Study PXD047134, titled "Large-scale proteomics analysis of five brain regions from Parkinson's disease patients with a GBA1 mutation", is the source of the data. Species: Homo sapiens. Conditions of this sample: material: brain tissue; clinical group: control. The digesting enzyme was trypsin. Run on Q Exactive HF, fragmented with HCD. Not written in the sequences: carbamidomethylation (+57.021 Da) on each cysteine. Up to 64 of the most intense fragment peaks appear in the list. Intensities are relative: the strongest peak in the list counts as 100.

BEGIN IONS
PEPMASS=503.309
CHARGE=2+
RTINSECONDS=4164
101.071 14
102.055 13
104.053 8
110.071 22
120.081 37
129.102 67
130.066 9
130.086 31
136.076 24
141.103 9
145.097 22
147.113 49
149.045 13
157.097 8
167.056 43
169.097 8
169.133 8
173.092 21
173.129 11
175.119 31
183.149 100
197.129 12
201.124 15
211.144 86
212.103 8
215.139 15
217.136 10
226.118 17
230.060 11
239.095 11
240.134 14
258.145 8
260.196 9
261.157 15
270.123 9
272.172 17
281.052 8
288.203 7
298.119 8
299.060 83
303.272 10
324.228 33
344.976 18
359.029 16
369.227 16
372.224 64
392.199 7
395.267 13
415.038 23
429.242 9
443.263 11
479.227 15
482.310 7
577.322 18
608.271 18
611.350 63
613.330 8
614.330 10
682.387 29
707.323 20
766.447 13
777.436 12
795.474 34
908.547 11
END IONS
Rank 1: PLLAPAAPQK
Reliability: secure, 99%
Calculated mass: 1004.6019 Da; Backbone bonds with an ion: 7 of 9; Protein match: Receptor-type tyrosine-protein phosphatase N2 (PTPRN2, Q92932); Species: Homo sapiens; Residues whose order the peaks leave open: P5-A6, P8-Q9
Ion assignments: 147.113 -> y1 | 372.224 -> y3 | 443.263 -> y4 | 611.350 -> y6 | 682.387 -> y7 | 795.474 -> y8 | 908.547 -> y9 | 211.144 -> b2 | 324.228 -> b3 | 395.267 -> b4 | 129.102 -> y1-18 | 130.086 -> y1-17 | 258.145 -> y2-17 | 183.149 -> a2 | 240.134 -> internal-APA | 101.071 -> imm(Q)